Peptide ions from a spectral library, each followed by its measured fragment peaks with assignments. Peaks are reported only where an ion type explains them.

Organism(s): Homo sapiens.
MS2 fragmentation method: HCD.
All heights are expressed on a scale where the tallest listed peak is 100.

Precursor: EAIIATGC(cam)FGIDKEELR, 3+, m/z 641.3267
173.092 29 a2
175.119 27 y1
183.076 18 b2-H2O
201.087 58 b2
215.138 75 internal EL-CO
243.133 19 internal EL
288.202 47 y2
314.170 24 b3
417.244 33 y3
633.810 17 y10++
662.319 41 y11++
662.821 41 y11++ 13C
674.382 27 y5
712.845 77 y12++
739.353 19 y13-H2O++
748.361 100 y13++
789.406 30 y6
804.903 42 y14++
805.402 46 y14++ 13C
959.516 43 y8
1106.573 33 y9
Conf.: secure, 99%

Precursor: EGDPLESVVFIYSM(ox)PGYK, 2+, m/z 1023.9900
183.149 26 internal PL-CO
211.144 34 internal PL
302.097 10 b3
340.186 67 internal PLE
381.140 27 b4-H2O
427.218 11 internal PLES
464.250 100 y4
494.226 16 b5-H2O
512.234 21 b5
526.286 10 internal PLESV
611.283 16 y5
623.265 21 b6-H2O
625.355 10 internal PLESVV
634.318 9 y6-CH4SO
641.276 31 b6
698.318 27 y6
710.301 11 b7-H2O
728.307 13 b7
797.381 24 y7-CH4SO
809.368 25 b8-H2O
827.375 24 b8
861.380 48 y7
910.465 17 y8-CH4SO
926.447 17 b9
974.464 35 y8
1057.537 35 y9-CH4SO
1121.533 64 y9
1156.604 39 y10-CH4SO
1220.602 58 y10
1255.672 10 y11-CH4SO
1319.672 11 y11
1342.701 16 y12-CH4SO
1406.702 19 y12
1471.744 13 y13-CH4SO
Conf.: secure, 99%

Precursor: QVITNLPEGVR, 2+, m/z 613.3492
175.119 29 y1
197.129 5 internal IT-H2O
200.140 61 a2
210.124 49 b2-H2O
215.139 5 internal IT
216.098 10 internal TN
228.134 28 b2
323.208 9 b3-H2O
324.191 12 b3-NH3
331.209 34 y3
557.306 100 y5
652.373 13 b6-NH3
670.392 34 y6
784.434 32 y7
885.482 93 y8
998.566 64 y9
Conf.: secure, 99%

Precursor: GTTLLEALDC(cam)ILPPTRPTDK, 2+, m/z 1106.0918
242.113 8 b3-H2O
355.197 6 b4-H2O
373.206 4 b4
460.236 4 y4
486.291 4 b5
597.324 4 b6-H2O
616.337 4 y5
668.355 9 b7-H2O
686.368 8 b7
781.440 4 b8-H2O
799.455 6 b8
814.445 5 y7
893.484 4 y8-H2O
911.492 100 y8
914.475 7 b9
1024.575 15 y9
1074.517 4 b10
1097.580 6 prec-NH3++
1137.654 5 y10
1169.590 4 b11-H2O
1187.595 4 b11
1282.667 3 b12-H2O
1283.680 3 b12-H2O 13C
1297.695 15 y11
1300.688 5 b12
1301.681 5 b12 13C
1412.723 15 y12
1525.805 12 y13
1596.822 11 y14
1725.894 9 y15
Conf.: secure, 99%